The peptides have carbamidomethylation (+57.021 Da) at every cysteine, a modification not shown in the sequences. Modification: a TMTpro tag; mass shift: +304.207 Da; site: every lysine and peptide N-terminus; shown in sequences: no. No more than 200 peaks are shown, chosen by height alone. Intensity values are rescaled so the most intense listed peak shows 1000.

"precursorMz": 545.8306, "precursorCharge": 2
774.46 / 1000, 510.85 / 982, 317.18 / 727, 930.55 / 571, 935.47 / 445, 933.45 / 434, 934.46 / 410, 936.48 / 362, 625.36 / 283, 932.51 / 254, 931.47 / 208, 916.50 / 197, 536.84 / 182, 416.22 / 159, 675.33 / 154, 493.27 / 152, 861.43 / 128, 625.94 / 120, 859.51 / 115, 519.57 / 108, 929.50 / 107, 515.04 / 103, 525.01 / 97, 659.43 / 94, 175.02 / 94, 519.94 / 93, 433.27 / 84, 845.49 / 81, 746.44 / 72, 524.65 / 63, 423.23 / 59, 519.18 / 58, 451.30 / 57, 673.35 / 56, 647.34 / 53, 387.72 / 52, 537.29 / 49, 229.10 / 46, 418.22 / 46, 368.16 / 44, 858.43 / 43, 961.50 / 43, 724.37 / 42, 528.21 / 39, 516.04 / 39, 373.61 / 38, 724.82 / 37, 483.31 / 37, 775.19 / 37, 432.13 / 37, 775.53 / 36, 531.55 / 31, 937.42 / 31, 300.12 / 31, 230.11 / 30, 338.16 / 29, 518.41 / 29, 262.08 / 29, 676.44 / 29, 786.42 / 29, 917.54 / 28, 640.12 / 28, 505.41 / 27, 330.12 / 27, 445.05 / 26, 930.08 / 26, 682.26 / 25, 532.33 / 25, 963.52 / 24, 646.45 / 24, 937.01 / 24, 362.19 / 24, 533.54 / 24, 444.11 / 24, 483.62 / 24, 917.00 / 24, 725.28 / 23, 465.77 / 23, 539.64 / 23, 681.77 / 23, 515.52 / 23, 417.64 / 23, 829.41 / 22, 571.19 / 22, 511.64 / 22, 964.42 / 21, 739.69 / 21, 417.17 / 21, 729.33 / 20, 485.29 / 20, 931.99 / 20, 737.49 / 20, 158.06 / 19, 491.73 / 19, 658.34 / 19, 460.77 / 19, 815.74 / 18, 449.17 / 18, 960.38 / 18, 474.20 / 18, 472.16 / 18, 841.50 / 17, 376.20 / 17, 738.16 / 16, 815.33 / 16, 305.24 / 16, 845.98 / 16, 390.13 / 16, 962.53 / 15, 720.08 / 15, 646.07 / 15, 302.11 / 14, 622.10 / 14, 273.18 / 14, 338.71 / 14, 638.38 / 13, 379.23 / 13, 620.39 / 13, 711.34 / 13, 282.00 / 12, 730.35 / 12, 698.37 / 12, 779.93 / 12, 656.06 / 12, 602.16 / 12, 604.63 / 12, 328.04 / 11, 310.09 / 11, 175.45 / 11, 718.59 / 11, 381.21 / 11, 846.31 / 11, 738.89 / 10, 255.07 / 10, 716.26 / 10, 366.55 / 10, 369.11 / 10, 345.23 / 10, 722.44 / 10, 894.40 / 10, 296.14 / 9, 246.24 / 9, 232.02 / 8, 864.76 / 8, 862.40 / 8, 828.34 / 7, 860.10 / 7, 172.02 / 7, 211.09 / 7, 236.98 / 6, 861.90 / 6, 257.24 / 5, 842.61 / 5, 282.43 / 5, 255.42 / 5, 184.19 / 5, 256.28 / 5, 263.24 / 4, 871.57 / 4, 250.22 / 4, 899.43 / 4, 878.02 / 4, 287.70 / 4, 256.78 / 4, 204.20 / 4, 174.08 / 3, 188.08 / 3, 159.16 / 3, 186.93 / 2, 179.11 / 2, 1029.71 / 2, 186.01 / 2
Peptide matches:
  QIEVAAR (confidence 0.50)
  GALLDAAR (confidence 0.10)
Neutral mass: 1089.647 Da
Fragment annotation (top candidate): 175.02 y1, 229.10 y2-NH3, 300.12 y3-NH3, 317.18 y3, 416.22 y4, 417.17 y4 13C, 433.27 b1, 518.41 a2, 536.84 prec-H2O++, 647.34 a3, 675.33 b3, 676.44 b3 13C, 746.44 a4, 774.46 b4, 845.49 b5, 916.50 b6

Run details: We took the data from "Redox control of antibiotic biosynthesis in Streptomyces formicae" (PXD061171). Source species: Streptomyces formicae. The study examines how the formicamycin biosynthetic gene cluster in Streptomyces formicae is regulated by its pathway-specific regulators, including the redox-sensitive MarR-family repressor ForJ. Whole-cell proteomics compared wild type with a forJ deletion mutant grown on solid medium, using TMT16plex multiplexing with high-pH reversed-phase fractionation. Experimental condition: material: whole-cell biomass; medium: SFM agar; time: 5 days growth. Enzyme: trypsin. Instrument: Orbitrap Eclipse, CID. MS2 resolution: low (0.5 m/z tolerance).